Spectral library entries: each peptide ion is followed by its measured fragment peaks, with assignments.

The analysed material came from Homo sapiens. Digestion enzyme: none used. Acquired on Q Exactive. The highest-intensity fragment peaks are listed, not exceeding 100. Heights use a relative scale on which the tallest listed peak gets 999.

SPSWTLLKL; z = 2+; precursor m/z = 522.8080
-----
(120.078, 218)
(121.084, 27)
(129.102, 465)
(132.101, 98) (y1)
(133.065, 27)
(134.089, 21)
(136.076, 63)
(147.114, 24)
(149.045, 56)
(157.097, 250) (a2)
(159.091, 46) (immonium W)
(166.053, 24)
(166.086, 62)
(168.056, 60)
(173.128, 28)
(183.149, 274)
(185.092, 250) (b2)
(199.180, 23)
(211.144, 199)
(215.139, 55)
(219.133, 37)
(223.062, 48)
(225.042, 23)
(240.095, 39)
(242.187, 75) (y2-H2O)
(246.124, 44)
(254.111, 61) (b3-H2O)
(254.164, 21)
(260.197, 230) (y2)
(265.163, 48)
(272.124, 41) (b3)
(274.118, 47)
(282.052, 29)
(284.048, 28)
(299.061, 194)
(302.059, 323)
(313.154, 31)
(333.103, 153)
(337.097, 89)
(346.974, 69)
(353.160, 23)
(357.159, 22)
(358.209, 29)
(360.027, 21)
(373.281, 101) (y3)
(375.166, 54) (SWT internal)
(383.209, 35)
(401.230, 26)
(403.206, 20)
(412.044, 54)
(416.039, 37)
(418.035, 158)
(418.991, 31)
(422.752, 49)
(430.203, 50)
(431.253, 26)
(433.712, 40)
(440.188, 26)
(440.257, 26)
(449.117, 34)
(454.208, 48)
(465.711, 71)
(470.235, 42)
(472.224, 39)
(486.366, 45) (y4)
(488.248, 61) (SWTL internal)
(489.258, 21)
(489.871, 25)
(505.103, 104)
(513.801, 27) (parent-H2O++)
(514.299, 62) (parent-NH3++)
(535.252, 37)
(541.239, 47) (b5-H2O)
(565.090, 55)
(575.352, 106)
(583.319, 31)
(585.301, 29) (PSWTL internal)
(587.413, 192) (y5)
(599.115, 336)
(601.111, 490)
(636.324, 45)
(654.323, 79) (b6-H2O)
(698.389, 60) (PSWTLL internal)
(714.431, 42)
(721.045, 68)
(722.419, 838)
(723.049, 84)
(729.429, 46)
(731.435, 60)
(773.490, 108) (y6)
(800.427, 33)
(835.503, 526)
(838.983, 47)
(842.514, 59) (y7-H2O)
(860.523, 360) (y7)
(914.543, 38)
(932.553, 763)
(957.582, 353) (y8)
(979.498, 73)
(1044.599, 999)
-----
How sure: firm